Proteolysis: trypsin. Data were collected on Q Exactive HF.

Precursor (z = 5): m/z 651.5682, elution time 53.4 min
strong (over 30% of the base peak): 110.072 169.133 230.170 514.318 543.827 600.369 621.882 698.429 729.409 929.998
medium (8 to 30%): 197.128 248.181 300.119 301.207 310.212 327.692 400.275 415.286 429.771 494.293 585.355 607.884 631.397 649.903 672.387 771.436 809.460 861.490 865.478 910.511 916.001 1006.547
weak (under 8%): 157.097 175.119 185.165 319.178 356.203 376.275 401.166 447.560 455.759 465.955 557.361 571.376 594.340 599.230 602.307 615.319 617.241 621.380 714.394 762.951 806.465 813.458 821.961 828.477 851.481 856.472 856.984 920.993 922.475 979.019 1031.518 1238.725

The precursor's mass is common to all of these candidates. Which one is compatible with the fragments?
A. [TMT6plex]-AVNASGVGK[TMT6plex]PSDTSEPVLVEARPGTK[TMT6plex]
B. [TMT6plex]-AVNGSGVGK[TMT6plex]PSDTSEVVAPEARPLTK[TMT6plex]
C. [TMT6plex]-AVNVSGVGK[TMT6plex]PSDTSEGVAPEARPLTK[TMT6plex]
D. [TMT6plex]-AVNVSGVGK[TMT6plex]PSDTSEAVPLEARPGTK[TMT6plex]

A

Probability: 99%
Peak assignments: 157.10 [int GV], 169.13 [int PV-CO], 197.13 [int PV], 230.17 [intact tag], 300.12 [int PSD], 301.21 [b1], 310.21 [int PVL], 376.28 [y1], 400.28 [b2], 401.17 [int PSDT], 415.29 [int GK[TMT6plex]], 429.77 [y6++], 465.96 [y11+++], 494.29 [y7++], 514.32 [b3], 543.83 [y8++], 557.36 [a4], 571.38 [int GVGK[TMT6plex]], 585.36 [b4], 600.37 [y9++], 617.24 [int PSDTSE], 621.88 [b9++], 631.40 [y4], 649.90 [y10++], 672.39 [b5], 698.43 [y11++], 729.41 [b6], 762.95 [y12++], 771.44 [b12++], 806.47 [y13++], 809.46 [y19+++], 821.96 [b13++], 828.48 [b7], 856.47 [b14-H2O++], 856.98 [y14++], 861.49 [y21+++], 865.48 [b14++], 920.99 [b15-H2O++], 930.00 [b15++], 1006.55 [y17++]